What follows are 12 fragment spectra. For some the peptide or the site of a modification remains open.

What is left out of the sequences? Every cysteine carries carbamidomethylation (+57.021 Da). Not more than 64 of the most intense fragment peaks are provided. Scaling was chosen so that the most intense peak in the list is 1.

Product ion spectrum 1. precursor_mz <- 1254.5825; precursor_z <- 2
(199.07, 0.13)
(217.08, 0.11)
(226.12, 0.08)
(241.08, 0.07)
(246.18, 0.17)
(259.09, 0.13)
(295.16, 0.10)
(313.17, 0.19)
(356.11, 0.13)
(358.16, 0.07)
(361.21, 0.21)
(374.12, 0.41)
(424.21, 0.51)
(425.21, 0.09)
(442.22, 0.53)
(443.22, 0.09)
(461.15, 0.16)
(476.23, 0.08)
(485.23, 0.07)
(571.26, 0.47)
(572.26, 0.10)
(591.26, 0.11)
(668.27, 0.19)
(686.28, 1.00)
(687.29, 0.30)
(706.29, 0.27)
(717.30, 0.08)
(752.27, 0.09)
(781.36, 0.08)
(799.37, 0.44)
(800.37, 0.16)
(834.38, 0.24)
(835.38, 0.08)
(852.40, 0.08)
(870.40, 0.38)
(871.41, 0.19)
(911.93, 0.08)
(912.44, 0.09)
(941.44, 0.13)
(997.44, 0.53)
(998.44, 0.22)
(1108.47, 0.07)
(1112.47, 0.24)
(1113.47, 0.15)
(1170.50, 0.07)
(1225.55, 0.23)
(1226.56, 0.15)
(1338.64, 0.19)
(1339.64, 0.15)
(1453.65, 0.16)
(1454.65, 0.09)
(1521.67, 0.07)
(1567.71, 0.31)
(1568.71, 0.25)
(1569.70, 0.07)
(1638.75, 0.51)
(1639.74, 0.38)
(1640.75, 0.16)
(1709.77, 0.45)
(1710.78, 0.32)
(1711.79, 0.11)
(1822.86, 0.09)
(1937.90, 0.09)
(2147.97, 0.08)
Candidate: unidentified

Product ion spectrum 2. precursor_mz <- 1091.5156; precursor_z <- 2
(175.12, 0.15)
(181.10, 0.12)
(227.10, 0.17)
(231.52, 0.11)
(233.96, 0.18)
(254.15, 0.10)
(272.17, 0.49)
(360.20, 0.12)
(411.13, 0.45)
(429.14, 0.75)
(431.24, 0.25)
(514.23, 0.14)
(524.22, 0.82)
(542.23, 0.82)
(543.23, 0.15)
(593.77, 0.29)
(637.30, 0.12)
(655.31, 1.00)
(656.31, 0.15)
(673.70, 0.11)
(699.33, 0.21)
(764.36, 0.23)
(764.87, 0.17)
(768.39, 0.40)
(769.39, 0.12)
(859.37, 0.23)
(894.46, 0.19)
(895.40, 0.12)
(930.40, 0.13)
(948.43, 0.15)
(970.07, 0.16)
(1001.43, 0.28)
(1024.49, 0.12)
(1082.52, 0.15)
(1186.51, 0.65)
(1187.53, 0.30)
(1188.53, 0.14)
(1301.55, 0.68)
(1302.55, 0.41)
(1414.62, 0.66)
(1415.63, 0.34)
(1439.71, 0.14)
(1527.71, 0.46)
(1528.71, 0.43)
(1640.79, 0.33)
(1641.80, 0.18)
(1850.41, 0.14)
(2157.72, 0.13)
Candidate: (ac)-QGNSLLLNS(ph)AM(ox)QPDLTVSR
Reliability: 90%
Modifications: acetylation on the N-terminus, phosphorylation on S9 and oxidation on M11
Molecular formula: C87H149N26O35PS
Error: +1.4 ppm
Fragment ions:
(175.12, 0.15) y1
(181.10, 0.12) ?
(227.10, 0.17) ?
(231.52, 0.11) ?
(233.96, 0.18) ?
(254.15, 0.10) ?
(272.17, 0.49) ?
(360.20, 0.12) ?
(411.13, 0.45) b4-H2O
(429.14, 0.75) b4
(431.24, 0.25) ?
(514.23, 0.14) a5
(524.22, 0.82) b5-H2O
(542.23, 0.82) b5
(543.23, 0.15) b5 isotope
(593.77, 0.29) ?
(637.30, 0.12) b6-H2O
(655.31, 1.00) b6
(656.31, 0.15) b6 isotope
(673.70, 0.11) ?
(699.33, 0.21) ?
(764.36, 0.23) y13++
(764.87, 0.17) ?
(768.39, 0.40) b7
(769.39, 0.12) ?
(859.37, 0.23) ?
(894.46, 0.19) ?
(895.40, 0.12) ?
(930.40, 0.13) ?
(948.43, 0.15) ?
(970.07, 0.16) ?
(1001.43, 0.28) ?
(1024.49, 0.12) ?
(1082.52, 0.15) parent-H2O++
(1186.51, 0.65) ?
(1187.53, 0.30) ?
(1188.53, 0.14) ?
(1301.55, 0.68) ?
(1302.55, 0.41) ?
(1414.62, 0.66) y12
(1415.63, 0.34) y12 isotope
(1439.71, 0.14) ?
(1527.71, 0.46) y13
(1528.71, 0.43) y13 isotope
(1640.79, 0.33) y14
(1641.80, 0.18) y14 isotope
(1850.41, 0.14) ?
(2157.72, 0.13) ?

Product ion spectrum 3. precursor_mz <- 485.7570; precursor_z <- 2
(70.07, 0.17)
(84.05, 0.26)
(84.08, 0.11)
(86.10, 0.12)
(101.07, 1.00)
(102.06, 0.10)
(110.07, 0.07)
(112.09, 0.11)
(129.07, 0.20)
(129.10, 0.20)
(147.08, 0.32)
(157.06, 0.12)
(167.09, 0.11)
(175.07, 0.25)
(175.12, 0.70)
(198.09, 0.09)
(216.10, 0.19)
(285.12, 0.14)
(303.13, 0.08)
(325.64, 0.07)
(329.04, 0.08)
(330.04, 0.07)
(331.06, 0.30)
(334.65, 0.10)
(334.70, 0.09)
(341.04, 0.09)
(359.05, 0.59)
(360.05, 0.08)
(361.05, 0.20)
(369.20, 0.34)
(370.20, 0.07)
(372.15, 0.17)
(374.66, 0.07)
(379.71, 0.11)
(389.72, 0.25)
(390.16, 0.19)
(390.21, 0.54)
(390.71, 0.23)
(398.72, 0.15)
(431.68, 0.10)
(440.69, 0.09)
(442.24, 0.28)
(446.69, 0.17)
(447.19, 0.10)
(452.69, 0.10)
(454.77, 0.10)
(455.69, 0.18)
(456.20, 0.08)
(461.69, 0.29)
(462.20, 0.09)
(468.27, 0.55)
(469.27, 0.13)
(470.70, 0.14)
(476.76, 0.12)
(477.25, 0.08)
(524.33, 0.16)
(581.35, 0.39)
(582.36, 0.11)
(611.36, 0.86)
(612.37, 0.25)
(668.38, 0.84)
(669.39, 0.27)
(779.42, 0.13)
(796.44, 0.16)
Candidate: TISGKT(ph)KR
Reliability: 80%
Not ruled out: TIS(ph)GKTKR [5%]
Fragment ions, assuming the first:
(70.07, 0.17) ?
(84.05, 0.26) ?
(84.08, 0.11) ?
(86.10, 0.12) imm(L/I)
(101.07, 1.00) ?
(102.06, 0.10) ?
(110.07, 0.07) ?
(112.09, 0.11) ?
(129.07, 0.20) ?
(129.10, 0.20) ?
(147.08, 0.32) ?
(157.06, 0.12) ?
(167.09, 0.11) ?
(175.07, 0.25) ?
(175.12, 0.70) y1
(198.09, 0.09) ?
(216.10, 0.19) ?
(285.12, 0.14) ?
(303.13, 0.08) y2
(325.64, 0.07) ?
(329.04, 0.08) ?
(330.04, 0.07) ?
(331.06, 0.30) ?
(334.65, 0.10) ?
(334.70, 0.09) ?
(341.04, 0.09) ?
(359.05, 0.59) ?
(360.05, 0.08) ?
(361.05, 0.20) ?
(369.20, 0.34) ?
(370.20, 0.07) ?
(372.15, 0.17) ?
(374.66, 0.07) ?
(379.71, 0.11) ?
(389.72, 0.25) ?
(390.16, 0.19) ?
(390.21, 0.54) ?
(390.71, 0.23) ?
(398.72, 0.15) ?
(431.68, 0.10) ?
(440.69, 0.09) ?
(442.24, 0.28) ?
(446.69, 0.17) ?
(447.19, 0.10) ?
(452.69, 0.10) ?
(454.77, 0.10) ?
(455.69, 0.18) ?
(456.20, 0.08) ?
(461.69, 0.29) ?
(462.20, 0.09) ?
(468.27, 0.55) ?
(469.27, 0.13) ?
(470.70, 0.14) ?
(476.76, 0.12) parent-H2O++
(477.25, 0.08) ?
(524.33, 0.16) ?
(581.35, 0.39) ?
(582.36, 0.11) ?
(611.36, 0.86) ?
(612.37, 0.25) y4
(668.38, 0.84) b6
(669.39, 0.27) y5
(779.42, 0.13) b7-NH3
(796.44, 0.16) b7

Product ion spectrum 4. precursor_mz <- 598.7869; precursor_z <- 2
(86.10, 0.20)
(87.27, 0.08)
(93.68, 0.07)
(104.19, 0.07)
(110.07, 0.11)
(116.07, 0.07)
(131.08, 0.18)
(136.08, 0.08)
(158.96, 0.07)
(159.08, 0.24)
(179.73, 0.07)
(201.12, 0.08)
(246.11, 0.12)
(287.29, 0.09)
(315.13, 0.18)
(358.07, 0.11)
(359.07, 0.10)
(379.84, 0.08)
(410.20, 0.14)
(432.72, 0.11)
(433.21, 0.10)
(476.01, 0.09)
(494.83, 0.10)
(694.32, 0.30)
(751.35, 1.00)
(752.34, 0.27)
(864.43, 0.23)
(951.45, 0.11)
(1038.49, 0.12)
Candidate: no confident match

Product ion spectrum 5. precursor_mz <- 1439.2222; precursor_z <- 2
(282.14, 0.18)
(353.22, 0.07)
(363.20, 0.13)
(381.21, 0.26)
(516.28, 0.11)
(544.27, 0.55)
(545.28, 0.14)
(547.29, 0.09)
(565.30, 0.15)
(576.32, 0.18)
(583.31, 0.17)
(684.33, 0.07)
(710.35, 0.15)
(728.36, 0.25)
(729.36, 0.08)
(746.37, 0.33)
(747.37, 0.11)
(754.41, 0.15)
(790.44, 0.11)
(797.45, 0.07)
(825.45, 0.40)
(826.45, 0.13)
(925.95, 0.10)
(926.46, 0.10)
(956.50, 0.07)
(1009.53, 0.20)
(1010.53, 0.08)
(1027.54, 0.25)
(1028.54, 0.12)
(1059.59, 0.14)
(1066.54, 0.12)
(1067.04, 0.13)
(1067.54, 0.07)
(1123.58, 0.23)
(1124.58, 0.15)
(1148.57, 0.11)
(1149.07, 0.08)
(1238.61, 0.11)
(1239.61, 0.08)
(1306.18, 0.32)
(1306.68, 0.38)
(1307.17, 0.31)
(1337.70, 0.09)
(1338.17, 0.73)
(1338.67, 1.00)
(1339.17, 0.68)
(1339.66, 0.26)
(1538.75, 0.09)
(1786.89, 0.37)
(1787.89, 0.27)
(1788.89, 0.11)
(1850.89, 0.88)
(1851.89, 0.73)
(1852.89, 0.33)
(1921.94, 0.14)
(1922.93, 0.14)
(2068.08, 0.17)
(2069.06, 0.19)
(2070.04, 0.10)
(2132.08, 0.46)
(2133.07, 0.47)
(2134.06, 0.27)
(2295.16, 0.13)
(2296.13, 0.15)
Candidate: no confident match

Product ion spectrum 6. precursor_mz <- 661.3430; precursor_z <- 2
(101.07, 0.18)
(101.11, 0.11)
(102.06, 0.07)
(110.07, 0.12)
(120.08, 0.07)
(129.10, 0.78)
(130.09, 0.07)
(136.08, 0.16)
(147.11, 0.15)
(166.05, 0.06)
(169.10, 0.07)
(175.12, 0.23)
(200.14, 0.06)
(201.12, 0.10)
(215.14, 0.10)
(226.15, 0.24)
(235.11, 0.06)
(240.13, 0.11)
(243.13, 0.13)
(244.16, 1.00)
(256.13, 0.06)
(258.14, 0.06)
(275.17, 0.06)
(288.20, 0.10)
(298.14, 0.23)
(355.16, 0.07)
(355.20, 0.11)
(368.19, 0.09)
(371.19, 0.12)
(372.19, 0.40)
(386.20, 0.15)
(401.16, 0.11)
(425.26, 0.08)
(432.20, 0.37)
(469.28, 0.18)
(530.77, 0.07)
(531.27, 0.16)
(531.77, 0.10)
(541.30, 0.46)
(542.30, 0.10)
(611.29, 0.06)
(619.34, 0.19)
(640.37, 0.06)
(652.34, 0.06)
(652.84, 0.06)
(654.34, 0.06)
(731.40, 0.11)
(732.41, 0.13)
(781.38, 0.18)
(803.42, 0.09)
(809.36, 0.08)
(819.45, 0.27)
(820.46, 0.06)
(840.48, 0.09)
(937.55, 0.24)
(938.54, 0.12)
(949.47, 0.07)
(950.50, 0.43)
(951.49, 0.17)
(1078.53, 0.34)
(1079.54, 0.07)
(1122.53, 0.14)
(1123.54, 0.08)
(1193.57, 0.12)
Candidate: KLEAVGT(ph)GIEPK
Reliability: 98%
Modifications: phosphorylation on T7
Molecular formula: C55H97N14O21P
Error: +1.8 ppm
Fragment ions:
(101.07, 0.18) a1
(101.11, 0.11) ?
(102.06, 0.07) ?
(110.07, 0.12) ?
(120.08, 0.07) ?
(129.10, 0.78) y1-H2O
(130.09, 0.07) ?
(136.08, 0.16) ?
(147.11, 0.15) y1
(166.05, 0.06) ?
(169.10, 0.07) ?
(175.12, 0.23) ?
(200.14, 0.06) ?
(201.12, 0.10) ?
(215.14, 0.10) ?
(226.15, 0.24) y2-H2O
(235.11, 0.06) ?
(240.13, 0.11) ?
(243.13, 0.13) ?
(244.16, 1.00) y2
(256.13, 0.06) ?
(258.14, 0.06) ?
(275.17, 0.06) ?
(288.20, 0.10) ?
(298.14, 0.23) ?
(355.16, 0.07) ?
(355.20, 0.11) y3-H2O
(368.19, 0.09) ?
(371.19, 0.12) b3
(372.19, 0.40) ?
(386.20, 0.15) ?
(401.16, 0.11) ?
(425.26, 0.08) b4-NH3
(432.20, 0.37) ?
(469.28, 0.18) y4-NH3
(530.77, 0.07) ?
(531.27, 0.16) ?
(531.77, 0.10) ?
(541.30, 0.46) b5
(542.30, 0.10) b5 isotope
(611.29, 0.06) ?
(619.34, 0.19) ?
(640.37, 0.06) ?
(652.34, 0.06) parent-H2O++
(652.84, 0.06) ?
(654.34, 0.06) ?
(731.40, 0.11) ?
(732.41, 0.13) ?
(781.38, 0.18) y7
(803.42, 0.09) ?
(809.36, 0.08) ?
(819.45, 0.27) b8-NH3
(820.46, 0.06) b8-NH3 isotope
(840.48, 0.09) ?
(937.55, 0.24) ?
(938.54, 0.12) ?
(949.47, 0.07) b9
(950.50, 0.43) ?
(951.49, 0.17) y9
(1078.53, 0.34) b10
(1079.54, 0.07) b10 isotope
(1122.53, 0.14) ?
(1123.54, 0.08) ?
(1193.57, 0.12) y11

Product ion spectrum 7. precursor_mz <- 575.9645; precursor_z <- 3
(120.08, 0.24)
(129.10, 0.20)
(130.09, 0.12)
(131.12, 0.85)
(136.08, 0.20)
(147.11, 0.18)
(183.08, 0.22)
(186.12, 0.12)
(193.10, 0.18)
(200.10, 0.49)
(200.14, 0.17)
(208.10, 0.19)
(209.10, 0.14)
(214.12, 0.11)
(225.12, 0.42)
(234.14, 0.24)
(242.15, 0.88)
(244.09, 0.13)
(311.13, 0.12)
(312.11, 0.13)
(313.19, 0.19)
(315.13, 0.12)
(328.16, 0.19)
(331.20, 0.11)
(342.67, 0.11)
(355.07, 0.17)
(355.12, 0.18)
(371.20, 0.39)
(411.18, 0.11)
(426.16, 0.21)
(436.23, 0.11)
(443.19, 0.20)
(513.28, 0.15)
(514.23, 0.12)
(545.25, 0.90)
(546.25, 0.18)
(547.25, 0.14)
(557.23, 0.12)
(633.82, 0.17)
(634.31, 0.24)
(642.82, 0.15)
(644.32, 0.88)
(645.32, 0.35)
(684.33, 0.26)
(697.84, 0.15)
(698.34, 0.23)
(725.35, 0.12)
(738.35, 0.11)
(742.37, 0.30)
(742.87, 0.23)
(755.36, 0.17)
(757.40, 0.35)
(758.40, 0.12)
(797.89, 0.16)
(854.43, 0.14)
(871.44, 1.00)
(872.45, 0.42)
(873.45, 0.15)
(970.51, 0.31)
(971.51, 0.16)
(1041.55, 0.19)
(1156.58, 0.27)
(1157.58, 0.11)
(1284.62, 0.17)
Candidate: LKAGQSVIGLQMGT(ph)NK isolated at M+1
Reliability: 99%
Modifications: phosphorylation on T14
Molecular formula: C70H126N21O25PS
Fragment ions:
(120.08, 0.24) ?
(129.10, 0.20) y1-H2O
(130.09, 0.12) ?
(131.12, 0.85) y2++
(136.08, 0.20) ?
(147.11, 0.18) y1
(183.08, 0.22) ?
(186.12, 0.12) ?
(193.10, 0.18) ?
(200.10, 0.49) ?
(200.14, 0.17) ?
(208.10, 0.19) ?
(209.10, 0.14) ?
(214.12, 0.11) a2
(225.12, 0.42) b2-NH3
(234.14, 0.24) ?
(242.15, 0.88) b2
(244.09, 0.13) y2-NH3
(311.13, 0.12) ?
(312.11, 0.13) ?
(313.19, 0.19) b3
(315.13, 0.12) ?
(328.16, 0.19) ?
(331.20, 0.11) ?
(342.67, 0.11) b7++
(355.07, 0.17) ?
(355.12, 0.18) ?
(371.20, 0.39) ?
(411.18, 0.11) ?
(426.16, 0.21) ?
(436.23, 0.11) y7++
(443.19, 0.20) ?
(513.28, 0.15) ?
(514.23, 0.12) ?
(545.25, 0.90) ?
(546.25, 0.18) ?
(547.25, 0.14) ?
(557.23, 0.12) ?
(633.82, 0.17) ?
(634.31, 0.24) ?
(642.82, 0.15) b13++
(644.32, 0.88) ?
(645.32, 0.35) ?
(684.33, 0.26) b7
(697.84, 0.15) ?
(698.34, 0.23) ?
(725.35, 0.12) ?
(738.35, 0.11) ?
(742.37, 0.30) y14++
(742.87, 0.23) ?
(755.36, 0.17) ?
(757.40, 0.35) y15-H3PO4++
(758.40, 0.12) ?
(797.89, 0.16) ?
(854.43, 0.14) b9
(871.44, 1.00) y7
(872.45, 0.42) y7 isotope
(873.45, 0.15) ?
(970.51, 0.31) ?
(971.51, 0.16) ?
(1041.55, 0.19) y9
(1156.58, 0.27) ?
(1157.58, 0.11) ?
(1284.62, 0.17) ?

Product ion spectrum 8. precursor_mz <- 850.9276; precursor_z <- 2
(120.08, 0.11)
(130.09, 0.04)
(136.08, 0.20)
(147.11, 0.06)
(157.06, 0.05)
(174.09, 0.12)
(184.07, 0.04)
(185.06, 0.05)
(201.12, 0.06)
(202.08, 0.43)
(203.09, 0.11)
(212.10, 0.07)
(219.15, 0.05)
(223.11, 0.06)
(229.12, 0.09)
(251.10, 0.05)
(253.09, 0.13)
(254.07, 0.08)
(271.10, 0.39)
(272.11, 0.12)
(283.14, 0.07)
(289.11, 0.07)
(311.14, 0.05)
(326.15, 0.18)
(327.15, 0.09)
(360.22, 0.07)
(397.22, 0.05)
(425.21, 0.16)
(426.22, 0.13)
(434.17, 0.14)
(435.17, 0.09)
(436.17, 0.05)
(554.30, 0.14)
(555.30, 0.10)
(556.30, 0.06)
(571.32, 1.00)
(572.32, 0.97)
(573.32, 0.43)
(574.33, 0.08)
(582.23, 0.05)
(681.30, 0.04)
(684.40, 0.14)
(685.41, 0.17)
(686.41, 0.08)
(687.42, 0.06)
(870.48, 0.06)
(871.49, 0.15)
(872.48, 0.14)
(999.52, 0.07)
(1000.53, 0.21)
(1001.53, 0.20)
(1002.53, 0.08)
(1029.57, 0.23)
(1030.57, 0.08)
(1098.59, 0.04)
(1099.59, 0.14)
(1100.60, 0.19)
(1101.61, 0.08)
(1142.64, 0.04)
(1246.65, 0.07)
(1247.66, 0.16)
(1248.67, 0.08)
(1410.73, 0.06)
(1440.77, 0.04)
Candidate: unknown

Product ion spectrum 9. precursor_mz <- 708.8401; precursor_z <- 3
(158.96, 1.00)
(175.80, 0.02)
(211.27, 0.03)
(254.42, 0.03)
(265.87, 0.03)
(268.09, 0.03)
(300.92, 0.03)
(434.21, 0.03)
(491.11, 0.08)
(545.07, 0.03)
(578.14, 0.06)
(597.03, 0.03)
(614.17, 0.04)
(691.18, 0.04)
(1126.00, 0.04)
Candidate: none found

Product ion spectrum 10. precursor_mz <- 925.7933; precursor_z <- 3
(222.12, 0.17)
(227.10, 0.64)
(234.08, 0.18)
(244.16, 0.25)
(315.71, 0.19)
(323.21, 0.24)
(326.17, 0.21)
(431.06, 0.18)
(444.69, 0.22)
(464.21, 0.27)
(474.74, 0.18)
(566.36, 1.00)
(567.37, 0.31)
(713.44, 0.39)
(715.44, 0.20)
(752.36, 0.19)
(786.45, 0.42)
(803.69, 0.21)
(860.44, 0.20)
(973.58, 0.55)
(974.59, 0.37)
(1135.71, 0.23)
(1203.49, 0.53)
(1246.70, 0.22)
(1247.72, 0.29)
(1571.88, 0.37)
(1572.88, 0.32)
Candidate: no peptide assigned

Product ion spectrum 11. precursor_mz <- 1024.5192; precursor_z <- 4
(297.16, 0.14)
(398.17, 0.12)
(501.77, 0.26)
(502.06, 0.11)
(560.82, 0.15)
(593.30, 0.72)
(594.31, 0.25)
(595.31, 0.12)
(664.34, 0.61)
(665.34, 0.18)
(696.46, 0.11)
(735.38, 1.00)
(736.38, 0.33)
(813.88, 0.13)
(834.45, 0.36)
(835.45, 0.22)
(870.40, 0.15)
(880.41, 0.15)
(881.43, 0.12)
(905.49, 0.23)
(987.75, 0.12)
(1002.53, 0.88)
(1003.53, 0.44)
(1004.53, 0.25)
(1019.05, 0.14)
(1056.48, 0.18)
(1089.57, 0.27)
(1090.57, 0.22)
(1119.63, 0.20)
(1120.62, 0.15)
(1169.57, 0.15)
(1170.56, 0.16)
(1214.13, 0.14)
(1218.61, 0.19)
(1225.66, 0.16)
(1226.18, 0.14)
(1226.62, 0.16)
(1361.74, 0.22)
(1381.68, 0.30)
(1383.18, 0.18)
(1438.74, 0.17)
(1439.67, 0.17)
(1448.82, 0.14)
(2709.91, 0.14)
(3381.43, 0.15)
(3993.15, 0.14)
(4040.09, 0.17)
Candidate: unassigned

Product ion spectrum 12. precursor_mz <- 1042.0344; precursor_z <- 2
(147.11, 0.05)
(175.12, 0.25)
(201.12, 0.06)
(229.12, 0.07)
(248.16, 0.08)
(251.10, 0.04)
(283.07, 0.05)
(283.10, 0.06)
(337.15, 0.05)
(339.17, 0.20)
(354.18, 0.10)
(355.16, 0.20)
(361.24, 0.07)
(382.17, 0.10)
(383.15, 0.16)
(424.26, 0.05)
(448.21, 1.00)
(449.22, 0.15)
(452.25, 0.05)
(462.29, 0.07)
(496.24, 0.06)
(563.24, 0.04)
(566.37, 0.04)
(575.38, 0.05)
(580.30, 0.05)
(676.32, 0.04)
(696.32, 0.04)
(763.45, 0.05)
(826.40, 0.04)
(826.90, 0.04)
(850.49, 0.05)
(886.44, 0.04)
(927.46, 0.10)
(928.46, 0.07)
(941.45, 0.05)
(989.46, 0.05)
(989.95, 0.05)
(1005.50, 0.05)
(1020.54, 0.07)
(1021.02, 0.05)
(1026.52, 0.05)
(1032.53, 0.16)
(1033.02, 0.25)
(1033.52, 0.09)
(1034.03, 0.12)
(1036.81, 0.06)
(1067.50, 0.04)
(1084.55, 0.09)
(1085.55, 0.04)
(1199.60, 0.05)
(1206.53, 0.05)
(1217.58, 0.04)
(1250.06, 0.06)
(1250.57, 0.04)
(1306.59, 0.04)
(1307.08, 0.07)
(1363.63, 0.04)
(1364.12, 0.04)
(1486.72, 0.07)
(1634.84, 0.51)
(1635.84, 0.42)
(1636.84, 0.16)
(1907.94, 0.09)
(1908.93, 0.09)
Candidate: no confident match

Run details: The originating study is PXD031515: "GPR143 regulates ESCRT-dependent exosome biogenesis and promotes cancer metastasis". Species: Homo sapiens. Spectra from Q Exactive. The fragment scans are low resolution (about ±0.5 m/z).